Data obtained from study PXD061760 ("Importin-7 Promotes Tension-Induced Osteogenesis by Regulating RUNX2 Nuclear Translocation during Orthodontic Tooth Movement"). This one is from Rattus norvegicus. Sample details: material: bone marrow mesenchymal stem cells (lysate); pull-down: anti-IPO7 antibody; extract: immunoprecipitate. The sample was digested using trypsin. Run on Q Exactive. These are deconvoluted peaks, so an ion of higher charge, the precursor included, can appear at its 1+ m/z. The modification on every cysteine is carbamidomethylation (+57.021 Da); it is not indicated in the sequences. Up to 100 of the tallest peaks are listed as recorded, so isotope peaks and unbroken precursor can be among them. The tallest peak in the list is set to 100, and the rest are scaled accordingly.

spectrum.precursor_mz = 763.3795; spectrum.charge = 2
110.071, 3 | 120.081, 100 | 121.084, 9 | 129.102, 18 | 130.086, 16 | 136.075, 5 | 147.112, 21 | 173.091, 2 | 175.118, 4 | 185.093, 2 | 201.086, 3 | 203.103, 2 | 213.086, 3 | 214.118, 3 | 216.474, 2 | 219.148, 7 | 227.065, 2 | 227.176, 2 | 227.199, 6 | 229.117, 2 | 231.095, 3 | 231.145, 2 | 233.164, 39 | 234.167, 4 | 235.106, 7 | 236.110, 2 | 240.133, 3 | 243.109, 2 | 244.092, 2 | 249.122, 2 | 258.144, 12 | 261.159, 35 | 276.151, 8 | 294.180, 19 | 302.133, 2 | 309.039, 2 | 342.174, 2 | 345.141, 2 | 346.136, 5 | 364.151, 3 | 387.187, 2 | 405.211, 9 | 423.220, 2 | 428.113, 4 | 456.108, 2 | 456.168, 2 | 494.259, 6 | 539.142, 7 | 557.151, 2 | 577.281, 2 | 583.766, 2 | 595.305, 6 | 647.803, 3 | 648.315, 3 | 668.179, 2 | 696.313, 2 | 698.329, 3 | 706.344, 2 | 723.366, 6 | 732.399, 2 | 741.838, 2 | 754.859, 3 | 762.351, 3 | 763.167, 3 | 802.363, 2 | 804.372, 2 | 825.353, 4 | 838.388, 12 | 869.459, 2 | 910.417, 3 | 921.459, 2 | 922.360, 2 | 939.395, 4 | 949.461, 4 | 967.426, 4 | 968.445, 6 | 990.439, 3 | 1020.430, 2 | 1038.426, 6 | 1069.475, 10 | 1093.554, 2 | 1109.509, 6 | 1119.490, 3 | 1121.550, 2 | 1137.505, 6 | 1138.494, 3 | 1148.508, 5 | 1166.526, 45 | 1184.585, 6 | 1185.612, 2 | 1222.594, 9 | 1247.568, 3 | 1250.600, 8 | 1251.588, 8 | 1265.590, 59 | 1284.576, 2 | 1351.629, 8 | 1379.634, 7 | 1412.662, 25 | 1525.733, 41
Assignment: IFVGGLNPEATEEK with a sodium ion in place of a proton (+21.982 Da) (unlocalised)
Match probability: 90%
Observed mass: 1524.744 Da
What each peak is:
120.081: Imm-F
121.084: Imm-F+i
129.102: y1-18
130.086: y1-17
147.112: y1
173.091: internal AT
203.103: internal TE-28
213.086: internal TE-18
214.118: internal VGG
231.095: internal TE
233.164: a2
234.167: a2+i
258.144: y2-18
261.159: b2
276.151: y2
302.133: internal ATE
342.174: internal GGLN
387.187: y3-18
577.281: y5
583.766: y11(2+)
698.329: y13-17(2+)
754.859: precursor-17(2+)
825.353: y7
922.360: y8-17
939.395: y8
949.461: b9
1093.554: a11
1109.509: y10
1121.550: b11
1148.508: y11-18
1166.526: y11
1247.568: y12-18
1250.600: b12
1265.590: y12
1379.634: b13
1412.662: y13